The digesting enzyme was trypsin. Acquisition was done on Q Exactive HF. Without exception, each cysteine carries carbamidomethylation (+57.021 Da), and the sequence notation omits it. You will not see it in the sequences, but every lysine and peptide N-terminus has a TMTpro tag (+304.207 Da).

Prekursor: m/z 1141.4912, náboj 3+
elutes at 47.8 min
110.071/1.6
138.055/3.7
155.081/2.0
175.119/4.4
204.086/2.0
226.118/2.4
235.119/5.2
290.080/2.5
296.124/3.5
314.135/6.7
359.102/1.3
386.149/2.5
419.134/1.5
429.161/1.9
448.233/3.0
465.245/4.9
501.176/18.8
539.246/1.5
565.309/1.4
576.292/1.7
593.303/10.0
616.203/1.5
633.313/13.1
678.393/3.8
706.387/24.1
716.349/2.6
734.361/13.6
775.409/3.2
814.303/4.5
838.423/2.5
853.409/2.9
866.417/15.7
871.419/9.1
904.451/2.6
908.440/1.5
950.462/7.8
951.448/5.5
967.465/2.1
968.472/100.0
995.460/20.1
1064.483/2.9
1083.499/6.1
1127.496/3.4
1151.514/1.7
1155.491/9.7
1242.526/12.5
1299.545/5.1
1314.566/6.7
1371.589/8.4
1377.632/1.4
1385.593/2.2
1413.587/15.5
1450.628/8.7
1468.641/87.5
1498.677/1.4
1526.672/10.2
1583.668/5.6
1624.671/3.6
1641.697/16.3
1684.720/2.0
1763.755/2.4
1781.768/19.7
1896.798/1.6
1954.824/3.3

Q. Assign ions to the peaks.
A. 110.07: imm(H) | 155.08: PG internal | 175.12: y1 | 226.12: PGA internal | 235.12: PH internal | 290.08: CE internal | 296.12: DPT-H2O internal | 314.14: DPT internal | 386.15: PGAC internal | 419.13: CSGN internal | 429.16: DPTD internal | 448.23: y3 | 465.25: b1 | 501.18: PGACD internal | 539.25: PTDPGA internal | 565.31: a2 | 576.29: y4 | 593.30: b2 | 633.31: y5 | 678.39: a3 | 706.39: b3 | 716.35: y6-H2O | 734.36: y6 | 838.42: a4 | 853.41: y7-H2O | 866.42: b4 | 871.42: y7 | 950.46: y8-H2O | 951.45: y8-NH3 | 967.47: a5 | 968.47: y8 | 995.46: b5 | 1083.50: y9 | 1127.50: a6 | 1155.49: b6 | 1242.53: b7 | 1299.55: b8 | 1314.57: y11 | 1371.59: y12 | 1385.59: a9 | 1413.59: b9 | 1450.63: y13-H2O | 1468.64: y13 | 1498.68: a10 | 1526.67: b10 | 1583.67: y14 | 1624.67: b26++ | 1641.70: b11 | 1684.72: y15 | 1763.76: y16-H2O | 1781.77: y16 | 1896.80: y17 | 1954.82: b14

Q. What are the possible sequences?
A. CQLCECSGNIDPTDPGACDPHTGQCLR
Posterior probability: 0.99

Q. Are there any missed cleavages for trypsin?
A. None.

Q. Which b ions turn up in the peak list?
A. b1, b2, b3, b4, b5, b6, b7, b8, b9, b10, b11, b14 and b26.

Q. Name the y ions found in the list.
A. y1, y3, y4, y5, y6, y7, y8, y9, y11, y12, y13, y14, y15, y16 and y17.

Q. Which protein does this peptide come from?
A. Laminin subunit beta-2 (Lamb2, P15800), residues 986 to 1012.